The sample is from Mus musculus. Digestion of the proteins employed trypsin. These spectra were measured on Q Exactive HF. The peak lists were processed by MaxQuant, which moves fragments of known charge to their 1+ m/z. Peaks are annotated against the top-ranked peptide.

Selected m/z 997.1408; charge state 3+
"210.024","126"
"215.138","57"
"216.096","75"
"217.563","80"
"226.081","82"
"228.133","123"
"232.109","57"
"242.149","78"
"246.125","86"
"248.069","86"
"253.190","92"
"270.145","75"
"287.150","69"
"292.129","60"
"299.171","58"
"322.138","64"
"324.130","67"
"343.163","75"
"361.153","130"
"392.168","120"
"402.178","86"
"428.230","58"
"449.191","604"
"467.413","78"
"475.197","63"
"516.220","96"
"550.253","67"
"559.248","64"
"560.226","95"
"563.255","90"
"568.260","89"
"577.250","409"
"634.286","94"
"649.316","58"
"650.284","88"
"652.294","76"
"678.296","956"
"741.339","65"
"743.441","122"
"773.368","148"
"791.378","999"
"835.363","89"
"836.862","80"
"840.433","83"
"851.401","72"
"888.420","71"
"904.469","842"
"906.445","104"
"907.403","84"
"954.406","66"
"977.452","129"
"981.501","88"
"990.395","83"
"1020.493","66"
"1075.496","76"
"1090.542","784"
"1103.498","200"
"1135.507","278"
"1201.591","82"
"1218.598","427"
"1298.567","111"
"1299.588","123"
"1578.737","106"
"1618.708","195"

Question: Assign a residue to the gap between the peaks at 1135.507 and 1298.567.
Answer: Here the gap is 163.060, a match for tyrosine (Y) with its residue mass of 163.063.

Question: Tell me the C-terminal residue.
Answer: Residue: arginine (R).

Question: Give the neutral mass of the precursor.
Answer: 2988.401 Da = 3 × (m/z − 1.00728).

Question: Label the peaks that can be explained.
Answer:
791.378,y7
678.296,y6
904.469,y8
1090.542,y9
449.191,y4
1218.598,y10
577.250,y5
1135.507,b13
773.368,y7-H2O
361.153,int(LSC[Carbamidomethyl])
977.452,b11
392.168,y3
1298.567,b14
1578.737,y13
560.226,y5-NH3
563.255,int(PAHDAA)
568.260,b13 2+
835.363,b9
402.178,int(C[Carbamidomethyl]LQ)
248.069,int(SC[Carbamidomethyl])
226.081,b3-NH3
1201.591,y10-NH3
242.149,int(LQ)
270.145,int(ATP)
324.130,int(AHD)
741.339,b16-NH3 2+
322.138,int(TGY)
559.248,b13-H2O 2+
428.230,int(LQW)
215.138,int(LT)

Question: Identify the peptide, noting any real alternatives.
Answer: NGATPAHDAAATGYLSC[Carbamidomethyl]LQWLLTQGGC[Carbamidomethyl]R
Match confidence: 99%
Alternatives: none close